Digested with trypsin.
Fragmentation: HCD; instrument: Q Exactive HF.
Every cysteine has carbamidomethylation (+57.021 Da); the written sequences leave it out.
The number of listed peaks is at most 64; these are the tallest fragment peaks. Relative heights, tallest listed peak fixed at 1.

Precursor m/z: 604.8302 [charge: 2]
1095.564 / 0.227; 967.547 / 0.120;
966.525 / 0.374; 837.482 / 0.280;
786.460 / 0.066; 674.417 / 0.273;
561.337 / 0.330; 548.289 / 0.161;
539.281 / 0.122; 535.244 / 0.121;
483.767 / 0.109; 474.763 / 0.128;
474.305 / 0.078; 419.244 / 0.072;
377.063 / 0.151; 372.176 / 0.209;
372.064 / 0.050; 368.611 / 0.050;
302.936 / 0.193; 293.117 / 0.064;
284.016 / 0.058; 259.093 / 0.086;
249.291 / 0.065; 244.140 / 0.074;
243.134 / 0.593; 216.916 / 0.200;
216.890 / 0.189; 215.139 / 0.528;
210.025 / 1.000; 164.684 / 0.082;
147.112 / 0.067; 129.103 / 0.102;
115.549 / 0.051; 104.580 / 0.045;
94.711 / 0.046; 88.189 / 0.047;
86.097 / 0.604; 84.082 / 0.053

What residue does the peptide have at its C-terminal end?
K = lysine.

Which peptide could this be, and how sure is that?
IEEYISKQAK
How sure: 99%

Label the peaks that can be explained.
84.082 imm. K-NH3, 86.097 imm. L/I, 129.103 y1-H2O+, 147.112 y1+, 215.139 a2+, 243.134 b2+, 259.093 internal EE, 372.176 b3+, 419.244 y7++, 474.305 y4+, 474.763 y8-H2O++, 483.767 y8++, 535.244 b4+, 539.281 y9-H2O++, 548.289 y9++, 561.337 y5+, 674.417 y6+, 837.482 y7+, 966.525 y8+, 1095.564 y9+

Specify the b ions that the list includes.
b2, b3 and b4.

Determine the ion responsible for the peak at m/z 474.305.
m/z 474.305: y4+, the last 4 residues (KQAK), charge 1+.

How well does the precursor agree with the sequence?
The calculated m/z is 604.8297, so the error is +0.8 ppm.

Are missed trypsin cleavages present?
Uncut after K7; total 1.